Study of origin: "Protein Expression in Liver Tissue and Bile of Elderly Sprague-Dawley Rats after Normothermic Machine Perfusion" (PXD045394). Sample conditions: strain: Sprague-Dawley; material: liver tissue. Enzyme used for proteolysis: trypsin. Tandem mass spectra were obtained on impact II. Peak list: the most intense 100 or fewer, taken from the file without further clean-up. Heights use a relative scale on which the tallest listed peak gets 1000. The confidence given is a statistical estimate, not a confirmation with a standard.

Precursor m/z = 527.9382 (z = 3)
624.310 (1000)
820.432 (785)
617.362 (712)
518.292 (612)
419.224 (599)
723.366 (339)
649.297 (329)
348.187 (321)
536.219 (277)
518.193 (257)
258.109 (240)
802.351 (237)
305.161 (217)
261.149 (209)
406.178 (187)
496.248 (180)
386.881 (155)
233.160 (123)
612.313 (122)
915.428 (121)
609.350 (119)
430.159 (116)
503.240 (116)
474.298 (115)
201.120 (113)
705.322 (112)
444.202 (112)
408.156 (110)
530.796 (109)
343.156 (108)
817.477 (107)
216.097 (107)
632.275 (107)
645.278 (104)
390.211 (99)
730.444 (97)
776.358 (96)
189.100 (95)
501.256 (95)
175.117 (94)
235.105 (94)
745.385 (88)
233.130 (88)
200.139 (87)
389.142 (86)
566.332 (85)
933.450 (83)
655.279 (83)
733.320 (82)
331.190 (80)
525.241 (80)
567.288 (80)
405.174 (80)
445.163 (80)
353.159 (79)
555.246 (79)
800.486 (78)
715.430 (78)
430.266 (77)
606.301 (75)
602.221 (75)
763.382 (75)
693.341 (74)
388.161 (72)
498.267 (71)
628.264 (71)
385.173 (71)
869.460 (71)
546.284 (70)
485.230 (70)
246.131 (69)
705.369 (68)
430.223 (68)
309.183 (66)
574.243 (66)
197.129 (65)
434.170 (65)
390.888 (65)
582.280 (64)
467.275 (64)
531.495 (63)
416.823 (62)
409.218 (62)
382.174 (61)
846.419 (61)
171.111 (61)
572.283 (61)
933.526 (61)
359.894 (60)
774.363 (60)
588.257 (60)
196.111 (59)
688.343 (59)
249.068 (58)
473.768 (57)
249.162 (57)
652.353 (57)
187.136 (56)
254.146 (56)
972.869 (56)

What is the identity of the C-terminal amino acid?
The residue is arginine (R).

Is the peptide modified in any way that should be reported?
No, nothing to report.

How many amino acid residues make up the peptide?
A total of 14 residues.

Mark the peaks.
175.117 (y1), 409.218 (y3), 496.248 (y4), 567.288 (y5), 624.310 (y6), 723.366 (y7), 820.432 (y8), 933.526 (y9), 258.109 (b2), 405.174 (b3), 536.219 (b4), 649.297 (b5), 305.161 (y2-NH3), 196.111 (y3-H2O^2), 606.301 (y6-H2O), 705.369 (y7-H2O), 632.275 (b5-NH3), 216.097 (int GAS), 408.156 (int EFM)

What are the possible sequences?
QEFMILPVGASSFR (very strong, 99%)

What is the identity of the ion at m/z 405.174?
The peak at m/z 405.174 comes from b3, that is, the first 3 residues (QEF), charge 1+.

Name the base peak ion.
m/z 624.310 corresponds to y6, i.e. the last 6 residues (GASSFR), charge 1+.

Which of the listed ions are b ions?
b2, b3, b4 and b5.